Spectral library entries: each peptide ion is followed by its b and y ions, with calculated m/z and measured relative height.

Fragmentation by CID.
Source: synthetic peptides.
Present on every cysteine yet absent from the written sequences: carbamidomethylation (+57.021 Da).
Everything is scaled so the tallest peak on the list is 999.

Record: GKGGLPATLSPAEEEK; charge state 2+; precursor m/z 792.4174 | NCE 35
276.155 10 y2
405.198 10 y3
413.251 160 b5
510.303 10 b6
534.241 10 y4
581.341 30 b7
586.296 40 y11(2+)
605.278 20 y5
642.838 40 y12(2+)
682.388 40 b8
702.330 140 y6
719.365 10 b15(2+)
763.907 20 y15(2+)
882.504 80 b10
902.447 60 y8
1003.494 70 y9
1050.594 20 b12
1074.531 40 y10
1171.584 999 y11
1179.637 40 b13
1284.668 20 y12
1308.679 60 b14
1341.690 20 y13
1398.711 80 y14
1437.722 30 b15

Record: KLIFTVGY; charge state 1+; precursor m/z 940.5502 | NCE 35
338.171 20 y3
355.270 50 b3
439.219 10 y4
502.339 190 b4
586.287 70 y5
603.386 170 b5
699.371 30 y6
702.455 999 b6
759.476 420 b7
812.455 40 y7

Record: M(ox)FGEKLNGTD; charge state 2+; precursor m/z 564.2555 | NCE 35
235.092 100 y2
292.114 30 y3
295.111 110 b2
352.133 50 b3
361.681 20 b6(2+)
388.693 20 y7(2+)
406.157 40 y4
417.204 30 y8(2+)
418.702 20 b7(2+)
447.213 120 b8(2+)
481.175 90 b4
490.738 20 y9(2+)
497.737 999 b9(2+)
519.241 60 y5
609.270 30 b5
647.336 60 y6
722.354 100 b6
776.378 60 y7
833.400 370 y8
836.397 130 b7
893.419 90 b8
980.468 20 y9
994.466 40 b9

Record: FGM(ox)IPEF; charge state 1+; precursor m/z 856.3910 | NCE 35
352.133 440 b3
392.182 999 y3
465.217 669 b4
505.266 130 y4
562.269 60 b5
652.301 30 y5
691.312 420 b6
709.323 10 y6

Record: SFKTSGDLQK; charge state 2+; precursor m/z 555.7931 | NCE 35
235.108 40 b2
275.171 30 y2
276.145 30 b5(2+)
363.203 70 b3
388.255 300 y3
418.711 20 b8(2+)
438.743 789 y8(2+)
464.250 160 b4
482.740 20 b9(2+)
503.282 50 y4
512.277 100 y9(2+)
560.304 20 y5
608.304 20 b6
647.336 430 y6
723.331 210 b7
748.384 999 y7
836.415 40 b8
876.479 220 y8
964.473 100 b9

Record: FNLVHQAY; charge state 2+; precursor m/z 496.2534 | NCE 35
182.081 639 y1
253.118 90 y2
262.119 799 b2
365.698 70 y6(2+)
370.198 30 b6(2+)
375.203 509 b3
381.177 70 y3
405.716 310 b7(2+)
422.719 30 y7(2+)
474.271 270 b4
518.236 549 y4
611.330 100 b5
617.304 669 y5
730.388 929 y6
739.389 130 b6
810.426 999 b7
844.431 110 y7

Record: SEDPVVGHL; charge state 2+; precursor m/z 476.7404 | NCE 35
217.082 440 b2
311.190 70 y6(2+)
326.182 270 y3
332.109 559 b3
368.703 280 y7(2+)
411.193 70 b8(2+)
425.251 120 y4
429.162 20 b4
433.224 20 y8(2+)
524.319 30 y5
528.230 70 b5
621.372 749 y6
627.298 230 b6
736.399 999 y7
821.379 10 b8

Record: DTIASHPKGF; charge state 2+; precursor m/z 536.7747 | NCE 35
217.082 210 b2
293.161 20 y5(2+)
313.151 110 b6(2+)
330.166 260 b3
336.677 180 y6(2+)
351.203 20 y3
361.677 110 b7(2+)
372.195 190 y7(2+)
401.203 250 b4
425.725 130 b8(2+)
428.737 729 y8(2+)
448.255 100 y4
479.261 649 y9(2+)
488.235 20 b5
625.294 30 b6
672.346 829 y6
722.347 20 b7
743.383 999 y7
856.468 180 y8
907.463 30 b9

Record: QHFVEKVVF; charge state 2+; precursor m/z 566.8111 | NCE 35
166.086 121 y1
265.155 182 y2
266.125 71 b2
321.156 10 b5(2+)
360.718 10 y6(2+)
364.223 40 y3
385.203 30 b6(2+)
413.193 50 b3
434.737 71 b7(2+)
484.272 999 b8(2+)
492.318 242 y4
502.782 101 y8(2+)
512.262 50 b4
621.361 111 y5
641.304 40 b5
720.429 101 y6
769.399 40 b6
867.497 222 y7
868.468 141 b7
967.536 121 b8
1004.556 20 y8